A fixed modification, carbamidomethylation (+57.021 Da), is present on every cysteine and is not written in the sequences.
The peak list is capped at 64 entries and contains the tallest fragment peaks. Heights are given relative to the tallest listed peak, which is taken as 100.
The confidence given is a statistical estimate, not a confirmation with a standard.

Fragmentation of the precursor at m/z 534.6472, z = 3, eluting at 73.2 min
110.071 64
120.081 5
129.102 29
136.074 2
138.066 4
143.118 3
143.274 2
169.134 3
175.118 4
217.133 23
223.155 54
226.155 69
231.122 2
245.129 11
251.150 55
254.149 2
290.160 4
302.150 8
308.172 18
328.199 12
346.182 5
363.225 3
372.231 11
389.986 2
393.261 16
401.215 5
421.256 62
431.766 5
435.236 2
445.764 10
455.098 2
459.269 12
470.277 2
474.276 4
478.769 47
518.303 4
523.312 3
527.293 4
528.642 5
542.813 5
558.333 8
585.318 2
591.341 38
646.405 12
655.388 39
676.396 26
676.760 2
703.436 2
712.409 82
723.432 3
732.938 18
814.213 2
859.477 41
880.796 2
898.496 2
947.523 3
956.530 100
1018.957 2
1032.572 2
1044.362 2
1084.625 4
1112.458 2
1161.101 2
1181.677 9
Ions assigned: y1+ +R at 175.12, y3+ +NG at 346.18, y4+ +I at 459.27, y5+ +V at 558.33, y6+ +P at 655.39, y6++ at 328.20, y7+ +G at 712.41, y8+ +F at 859.48, y9+ +P at 956.53, y9++ at 478.77, y10+ +K at 1084.63, y10++ at 542.81, y11+ +P at 1181.68, y11++ at 591.34, y13++ +GI at 676.40, y14++ +L at 732.94, b2+ +HL at 251.15, b3+ +G at 308.17, b4+ +I at 421.26, b5+ +P at 518.30, b6+ +K at 646.41, b7++ +P at 372.23, b8++ +F at 445.76, b9++ +G at 474.28, b3-H2O+ at 290.16, b7-H2O++ at 363.23, a2+ at 223.16, a4+ at 393.26, prec-H2O+++ at 528.64, internal-PF-CO at 217.13, internal-PK at 226.16, internal-PF at 245.13, internal-GPV at 254.15, internal-PFG at 302.15, internal-FGPV at 401.22, internal-PKPF at 470.28, internal-PKPFG at 527.29, imm(H) at 110.07, imm(F) at 120.08
Putative IDs:
  HLGIPKPFGPVINGR, confident, 99%
Modifications: none | Theoretical neutral mass: 1600.9202 Da | Explained intensity: 91% | Bonds covered: 13 of 14 | Protein: Protein-arginine deiminase type-4 (PADI4, Q9UM07) | Taxon: Homo sapiens | Neutral mass: 1600.920 Da | Residues whose order the peaks leave open: N13-G14

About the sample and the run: The sample under study is from Homo sapiens. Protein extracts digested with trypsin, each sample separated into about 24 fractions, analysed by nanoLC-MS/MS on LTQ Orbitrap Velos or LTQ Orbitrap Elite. Protein digestion was performed with trypsin. These are HCD spectra.